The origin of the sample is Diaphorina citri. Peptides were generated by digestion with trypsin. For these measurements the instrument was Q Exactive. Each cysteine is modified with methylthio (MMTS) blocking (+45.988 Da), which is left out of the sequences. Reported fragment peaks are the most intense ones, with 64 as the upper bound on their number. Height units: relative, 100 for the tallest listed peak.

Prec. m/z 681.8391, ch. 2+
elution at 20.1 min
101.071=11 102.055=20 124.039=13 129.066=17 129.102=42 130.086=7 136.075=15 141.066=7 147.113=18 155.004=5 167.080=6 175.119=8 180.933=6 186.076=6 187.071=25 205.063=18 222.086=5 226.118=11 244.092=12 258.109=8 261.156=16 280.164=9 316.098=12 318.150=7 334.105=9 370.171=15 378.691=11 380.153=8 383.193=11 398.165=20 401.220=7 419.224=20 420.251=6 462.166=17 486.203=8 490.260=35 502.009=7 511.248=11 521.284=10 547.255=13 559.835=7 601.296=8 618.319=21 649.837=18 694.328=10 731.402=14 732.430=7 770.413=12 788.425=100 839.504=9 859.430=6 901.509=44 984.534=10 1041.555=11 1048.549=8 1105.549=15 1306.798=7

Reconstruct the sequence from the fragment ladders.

Precursor m/z 681.8391 at 2+ works out to 1361.664 Da neutral mass.

Beginning at water plus a proton (19.018), read the y ions from the C-terminus:
y1 147.113: +128.095 = K
y2 261.156: +114.043 = N
y4 419.224: +158.068 = a gap that fits A + S, or G + T (order open)
y5 490.260: +71.036 = A
y6 618.319: +128.059 = Q
y7 731.402: +113.083 = L/I
y8 788.425: +57.023 = G
y9 901.509: +113.084 = L/I
y10 1048.549: +147.040 = M(+15.99)
End of the y ladder to MH+: 314.12 = a gap that fits Q + W (order open)

Reading the b ions from the N-terminus, with a proton (1.007) as the start:
b ion 129.066: +128.059 = a gap that fits Q, or A + G (order open)
b ion 258.109: +129.043 = E
b ion 462.166: +204.057 = a gap that fits G + M(+15.99) (order open)

The complement of y 1048.549 lies 57.02 from b 258.109: G

So far the sequence reads {128.059}EGM[Oxidation]LGLQA{158.068}NK, with masses in place of the unread parts. Read L as L or I.

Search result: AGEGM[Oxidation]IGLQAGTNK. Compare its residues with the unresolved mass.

The gap of 128.059 is AG, calculated 128.059.
The gap of 158.068 is GT, calculated 158.069.
Calculated mass 1361.661 Da; observed 1361.664 Da.

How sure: confident, 99%
Matched peaks: a2 = 101.071; immonium E = 102.055; b2 = 129.066; y1-H2O = 129.102; y1-NH3 = 130.086; y1 = 147.113; internal GE = 187.071; internal GM[Oxidation] = 205.063; internal GEG = 244.092; b3 = 258.109; y2 = 261.156; internal EGM[Oxidation]-H2O = 316.098; internal GM[Oxidation]I = 318.150; internal EGM[Oxidation] = 334.105; b5-CH4SO = 398.165; y4-H2O = 401.220; y4 = 419.224; b5 = 462.166; y5 = 490.260; b6-CH4SO = 511.248; y6-NH3 = 601.296; y6 = 618.319; precursor-CH4SO 2+ = 649.837; y7 = 731.402; y8-H2O = 770.413; y8 = 788.425; y9 = 901.509; y10 = 1048.549